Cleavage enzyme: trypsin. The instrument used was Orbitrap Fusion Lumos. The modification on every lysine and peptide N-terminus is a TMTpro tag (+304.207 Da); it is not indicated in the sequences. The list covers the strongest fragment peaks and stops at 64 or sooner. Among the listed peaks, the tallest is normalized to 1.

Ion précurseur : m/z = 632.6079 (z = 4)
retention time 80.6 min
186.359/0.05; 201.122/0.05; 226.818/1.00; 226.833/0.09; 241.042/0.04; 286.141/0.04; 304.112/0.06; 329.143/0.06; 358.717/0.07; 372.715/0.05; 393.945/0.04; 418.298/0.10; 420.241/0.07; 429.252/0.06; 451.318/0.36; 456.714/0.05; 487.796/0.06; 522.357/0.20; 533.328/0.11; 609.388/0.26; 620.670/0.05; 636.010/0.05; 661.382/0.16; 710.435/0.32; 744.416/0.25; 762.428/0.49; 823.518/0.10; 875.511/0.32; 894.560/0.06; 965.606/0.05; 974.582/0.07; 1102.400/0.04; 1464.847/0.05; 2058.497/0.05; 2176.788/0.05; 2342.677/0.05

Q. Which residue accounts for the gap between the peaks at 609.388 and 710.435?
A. The gap comes to 101.047. The residue that fits is threonine (T), residue mass 101.048.

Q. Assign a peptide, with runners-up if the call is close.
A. IADGTIVTSDVADAAITSAK
Confidence: 0.99
Other contenders: none

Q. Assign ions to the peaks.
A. y1 = 451.318 | y2 = 522.357 | y3 = 609.388 | y4 = 710.435 | y5 = 823.518 | y6 = 894.560 | b1 = 418.298 | b4 = 661.382 | b5 = 762.428 | b6 = 875.511 | b7 = 974.582 | b5-H2O = 744.416 | internal VT = 201.122 | internal DVA = 286.141 | internal TSD = 304.112 | internal ADAA = 329.143

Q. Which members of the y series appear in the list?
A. y1, y2, y3, y4, y5 and y6.